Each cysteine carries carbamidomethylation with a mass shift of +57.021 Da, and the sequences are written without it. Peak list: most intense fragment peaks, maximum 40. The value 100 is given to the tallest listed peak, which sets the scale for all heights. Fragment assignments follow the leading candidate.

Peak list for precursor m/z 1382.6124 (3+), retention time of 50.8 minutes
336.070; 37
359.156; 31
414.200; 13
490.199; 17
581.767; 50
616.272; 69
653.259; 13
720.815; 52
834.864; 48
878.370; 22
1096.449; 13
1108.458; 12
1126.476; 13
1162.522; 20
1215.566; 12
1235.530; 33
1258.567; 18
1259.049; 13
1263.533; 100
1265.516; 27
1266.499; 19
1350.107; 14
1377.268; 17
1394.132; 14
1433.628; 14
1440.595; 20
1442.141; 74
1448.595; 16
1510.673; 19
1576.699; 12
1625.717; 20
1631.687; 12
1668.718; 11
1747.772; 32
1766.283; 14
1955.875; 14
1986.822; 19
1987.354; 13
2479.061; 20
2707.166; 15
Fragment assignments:
y4	616.272
y8	1162.522
y8^2	581.767
y10	1440.595
y10^2	720.815
y12	1668.718
y12^2	834.864
y17^2	1096.449
y22^2	1350.107
y24^2	1442.141
y25^2	1510.673
y27^2	1625.717
b4	359.156
b5	490.199
b6	653.259
b11	1126.476
b12	1263.533
b16	1631.687
y24-NH3^2	1433.628
b9-H2O	878.370
b11-H2O	1108.458
a12	1235.530
First choice: SAAEMYGSVTEHPSPSPLLSSSFDLDYDFQRDYYDR (0.90)
Chemical formula: C183H261N45O64S
Error: -2.9 ppm
Explained intensity: 68%
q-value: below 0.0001
From protein: Heterogeneous nuclear ribonucleoproteins C1/C2 (HNRNPC, P07910)
Organism: Homo sapiens
Observed mass: 4144.815 Da

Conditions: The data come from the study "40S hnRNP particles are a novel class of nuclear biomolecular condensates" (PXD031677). Sample: Homo sapiens. Enzyme: trypsin.